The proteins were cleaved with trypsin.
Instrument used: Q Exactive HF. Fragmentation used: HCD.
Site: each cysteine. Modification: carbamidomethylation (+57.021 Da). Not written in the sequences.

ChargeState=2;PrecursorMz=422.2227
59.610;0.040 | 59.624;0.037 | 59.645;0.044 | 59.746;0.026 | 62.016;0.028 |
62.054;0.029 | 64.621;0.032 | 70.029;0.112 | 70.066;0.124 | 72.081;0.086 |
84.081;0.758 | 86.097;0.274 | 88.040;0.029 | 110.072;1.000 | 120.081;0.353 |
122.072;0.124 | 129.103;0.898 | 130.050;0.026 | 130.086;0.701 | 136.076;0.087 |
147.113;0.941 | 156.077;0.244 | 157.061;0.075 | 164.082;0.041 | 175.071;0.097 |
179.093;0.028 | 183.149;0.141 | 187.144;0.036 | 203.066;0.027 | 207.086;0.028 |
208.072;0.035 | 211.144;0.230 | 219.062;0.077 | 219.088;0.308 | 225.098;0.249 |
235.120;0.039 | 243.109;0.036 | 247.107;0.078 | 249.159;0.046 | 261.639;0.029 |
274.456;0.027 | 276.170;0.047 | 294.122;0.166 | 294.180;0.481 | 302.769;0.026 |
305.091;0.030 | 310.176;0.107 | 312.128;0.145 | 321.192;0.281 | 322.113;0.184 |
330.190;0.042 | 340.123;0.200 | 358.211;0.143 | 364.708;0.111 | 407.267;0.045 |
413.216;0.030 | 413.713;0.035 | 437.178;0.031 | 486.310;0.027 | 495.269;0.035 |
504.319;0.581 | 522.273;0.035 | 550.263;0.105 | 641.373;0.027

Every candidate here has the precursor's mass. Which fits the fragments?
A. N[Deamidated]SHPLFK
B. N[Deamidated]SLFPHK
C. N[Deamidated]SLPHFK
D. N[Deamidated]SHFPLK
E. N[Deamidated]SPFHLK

Answer: A, N[Deamidated]SHPLFK.

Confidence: 0.99
Ion assignments: 147.113: y1, 294.180: y2, 407.267: y3, 504.319: y4, 641.373: y5, 321.192: y5++, 364.708: y6++, 203.066: b2, 340.123: b3, 437.178: b4, 550.263: b5, 129.103: y1-H2O, 130.086: y1-NH3, 276.170: y2-H2O, 486.310: y4-H2O, 322.113: b3-H2O, 88.040: a1, 175.071: a2, 312.128: a3, 413.216: precursor-H2O++, 413.713: precursor-NH3++, 183.149: internal PL-CO, 207.086: internal SH-H2O, 211.144: internal PL, 225.098: internal SH, 235.120: internal HP, 358.211: internal PLF, 495.269: internal HPLF, 70.066: Imm-P, 84.081: Imm-K-NH3, 86.097: Imm-L/I, 110.072: Imm-H, 120.081: Imm-F